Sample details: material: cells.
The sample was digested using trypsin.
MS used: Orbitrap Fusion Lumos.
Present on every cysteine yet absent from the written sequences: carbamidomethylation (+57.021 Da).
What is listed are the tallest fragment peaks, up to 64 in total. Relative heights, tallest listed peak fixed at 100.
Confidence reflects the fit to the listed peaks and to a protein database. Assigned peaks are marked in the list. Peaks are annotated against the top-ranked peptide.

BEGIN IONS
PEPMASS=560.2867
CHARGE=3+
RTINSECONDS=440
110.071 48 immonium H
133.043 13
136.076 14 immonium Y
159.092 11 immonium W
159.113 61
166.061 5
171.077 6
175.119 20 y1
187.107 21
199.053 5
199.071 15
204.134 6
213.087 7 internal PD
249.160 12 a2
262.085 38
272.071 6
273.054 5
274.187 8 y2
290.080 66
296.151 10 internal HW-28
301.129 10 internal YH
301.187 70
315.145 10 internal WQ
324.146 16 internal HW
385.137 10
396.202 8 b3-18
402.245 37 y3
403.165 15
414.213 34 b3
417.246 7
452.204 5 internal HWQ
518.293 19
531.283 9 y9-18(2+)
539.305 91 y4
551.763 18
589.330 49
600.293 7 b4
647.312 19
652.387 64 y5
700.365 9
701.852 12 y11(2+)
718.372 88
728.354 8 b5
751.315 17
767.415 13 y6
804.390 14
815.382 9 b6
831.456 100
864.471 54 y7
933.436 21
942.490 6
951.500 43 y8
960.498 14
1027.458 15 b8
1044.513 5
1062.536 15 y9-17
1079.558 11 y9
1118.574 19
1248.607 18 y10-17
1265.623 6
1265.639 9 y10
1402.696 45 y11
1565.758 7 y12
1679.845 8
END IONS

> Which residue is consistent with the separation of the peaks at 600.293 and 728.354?
The distance between the peaks is 128.061, which fits the residue mass of glutamine (Q), 128.059.

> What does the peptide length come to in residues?
The peptide has 13 residues.

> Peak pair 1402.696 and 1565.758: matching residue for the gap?
Spacing 163.062 -> tyrosine (Y), residue mass 163.063.

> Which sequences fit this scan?
LYHWQSPDIHQVR, 99%